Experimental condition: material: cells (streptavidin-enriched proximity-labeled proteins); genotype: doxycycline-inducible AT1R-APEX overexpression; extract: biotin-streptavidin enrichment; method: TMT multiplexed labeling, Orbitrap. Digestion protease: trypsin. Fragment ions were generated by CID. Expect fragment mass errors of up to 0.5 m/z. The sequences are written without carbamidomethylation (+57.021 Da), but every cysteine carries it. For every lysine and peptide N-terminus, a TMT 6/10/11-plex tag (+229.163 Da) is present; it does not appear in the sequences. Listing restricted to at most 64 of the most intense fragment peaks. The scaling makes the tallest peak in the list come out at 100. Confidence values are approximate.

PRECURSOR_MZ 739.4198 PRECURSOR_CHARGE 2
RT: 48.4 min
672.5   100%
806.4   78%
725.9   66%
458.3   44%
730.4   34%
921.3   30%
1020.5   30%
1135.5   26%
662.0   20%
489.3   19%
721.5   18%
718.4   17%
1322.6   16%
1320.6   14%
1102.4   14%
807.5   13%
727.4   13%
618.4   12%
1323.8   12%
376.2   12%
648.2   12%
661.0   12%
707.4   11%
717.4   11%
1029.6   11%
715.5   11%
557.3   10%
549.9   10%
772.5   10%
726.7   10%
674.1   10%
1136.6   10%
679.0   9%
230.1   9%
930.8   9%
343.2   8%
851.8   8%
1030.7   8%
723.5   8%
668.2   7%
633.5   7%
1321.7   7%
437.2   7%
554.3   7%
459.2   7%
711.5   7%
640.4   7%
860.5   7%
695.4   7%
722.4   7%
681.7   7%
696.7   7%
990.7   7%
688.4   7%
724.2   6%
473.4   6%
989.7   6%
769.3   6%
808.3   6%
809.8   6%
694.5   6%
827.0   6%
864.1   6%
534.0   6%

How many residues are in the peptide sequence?
Residue count: 9.

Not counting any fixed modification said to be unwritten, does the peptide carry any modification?
Negative.

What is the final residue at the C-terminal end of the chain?
Lysine [K].

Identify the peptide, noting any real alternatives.
IDVDGMELK (confidence 0.99)

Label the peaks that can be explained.
376.2,y_1
489.3,y_2
618.4,y_3
806.4,y_5
921.3,y_6
1020.5,y_7
1135.5,y_8
343.2,b_1
458.3,b_2
557.3,b_3
672.5,b_4
860.5,b_6
1102.4,b_8
730.4,parent-H2O++
459.2,b_2 isotope
807.5,y_5 isotope
1136.6,y_8 isotope

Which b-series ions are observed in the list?
b1, b2, b3, b4, b6 and b8.

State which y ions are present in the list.
y1, y2, y3, y5, y6, y7 and y8.

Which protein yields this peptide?
FYVE, RhoGEF and PH domain-containing protein 1 (FGD1, P98174), residues 639 to 647.